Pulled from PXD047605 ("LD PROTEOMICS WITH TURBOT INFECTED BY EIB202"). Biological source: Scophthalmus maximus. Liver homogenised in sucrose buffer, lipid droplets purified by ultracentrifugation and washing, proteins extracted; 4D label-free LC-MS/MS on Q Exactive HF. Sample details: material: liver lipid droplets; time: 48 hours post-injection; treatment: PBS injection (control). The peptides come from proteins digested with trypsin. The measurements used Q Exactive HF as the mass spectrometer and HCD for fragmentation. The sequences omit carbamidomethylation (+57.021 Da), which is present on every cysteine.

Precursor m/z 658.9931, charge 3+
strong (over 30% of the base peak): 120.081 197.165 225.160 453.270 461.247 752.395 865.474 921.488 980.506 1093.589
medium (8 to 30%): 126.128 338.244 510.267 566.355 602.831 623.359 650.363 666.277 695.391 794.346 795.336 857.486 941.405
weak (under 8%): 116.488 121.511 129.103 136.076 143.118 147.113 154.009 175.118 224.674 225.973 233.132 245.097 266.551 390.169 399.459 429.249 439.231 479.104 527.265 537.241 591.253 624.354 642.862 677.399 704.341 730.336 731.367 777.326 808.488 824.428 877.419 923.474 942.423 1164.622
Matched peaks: [(120.081, "immonium F"), (129.103, "y1-H2O"), (147.113, "y1"), (233.132, "a2"), (390.169, "b3"), (429.249, "y8-CH4SO²⁺"), (461.247, "y8²⁺"), (537.241, "b4"), (666.277, "b5"), (677.399, "y6"), (704.341, "PM[Oxidation]FQAI internal"), (730.336, "b6-CH4SO"), (794.346, "b6"), (824.428, "y7"), (857.486, "y8-CH4SO"), (921.488, "y8"), (941.405, "b7"), (1164.622, "y10-NH3")]
Peptide call: M[Oxidation]LEFEQFLPM[Oxidation]FQAIAK (confidence 99%)
Formula: C92H139N19O25S2
Calculated monoisotopic mass: 1973.9631 Da
Precursor mass error: -2.8 ppm
Bond coverage: 9 of 15
Observed mass: 1973.957 Da